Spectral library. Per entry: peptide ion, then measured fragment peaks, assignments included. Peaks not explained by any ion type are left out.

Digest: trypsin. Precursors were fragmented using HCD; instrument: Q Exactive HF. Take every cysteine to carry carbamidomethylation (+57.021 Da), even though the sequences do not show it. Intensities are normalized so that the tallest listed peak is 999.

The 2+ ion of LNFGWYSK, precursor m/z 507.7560
120.081 921 imm(F)
129.102 452 y1-H2O
130.086 251 y1-NH3
136.076 336 imm(Y)
147.113 457 y1
159.092 999 imm(W)
200.139 286 a2
211.108 535 b2-NH3
216.135 113 y2-H2O
228.134 717 b2
234.123 84 internal-NF-CO
234.147 607 y2
244.108 239 internal-GW
251.104 70 internal-YS
262.118 177 internal-NF
319.140 106 internal-NFG
379.199 57 y3-H2O
391.176 251 internal-FGW
397.208 528 y3
407.170 64 internal-GWY
583.291 149 y4
640.309 379 y5
787.382 344 y6
884.395 164 y7-NH3
901.418 198 y7
Estimated probability: 99%